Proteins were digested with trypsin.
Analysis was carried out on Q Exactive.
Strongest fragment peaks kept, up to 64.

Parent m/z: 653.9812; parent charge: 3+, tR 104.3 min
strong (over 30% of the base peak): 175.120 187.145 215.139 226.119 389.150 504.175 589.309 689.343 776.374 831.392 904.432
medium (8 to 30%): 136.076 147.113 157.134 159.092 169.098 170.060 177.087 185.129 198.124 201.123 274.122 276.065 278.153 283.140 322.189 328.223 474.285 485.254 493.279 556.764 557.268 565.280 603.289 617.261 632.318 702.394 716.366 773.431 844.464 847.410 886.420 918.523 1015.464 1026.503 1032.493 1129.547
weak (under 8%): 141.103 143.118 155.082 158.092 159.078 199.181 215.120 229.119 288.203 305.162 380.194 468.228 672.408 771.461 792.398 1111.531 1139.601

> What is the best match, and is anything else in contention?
{"TLLC(cam)DLDPQGASGFYFR": "99%"}

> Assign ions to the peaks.
mz,ion
175.120,y1
322.189,y2
485.254,y3
632.318,y4
689.343,y5
776.374,y6
847.410,y7
904.432,y8
1032.493,y9
1129.547,y10
565.280,y10++
215.139,b2
328.223,b3
716.366,b6
831.392,b7
158.092,y1-NH3
305.162,y2-NH3
468.228,y3-NH3
886.420,y8-H2O
1015.464,y9-NH3
1111.531,y10-H2O
556.764,y10-NH3++
187.145,a2
159.078,int. AS
198.124,int. PQ-CO
201.123,int. DL-CO
226.119,int. PQ
229.119,int. DL
274.122,int. LC(cam)
276.065,int. C(cam)D
283.140,int. PQG
389.150,int. LC(cam)D
504.175,int. C(cam)DLD
136.076,imm Y
557.268,y10-NH3++ M+1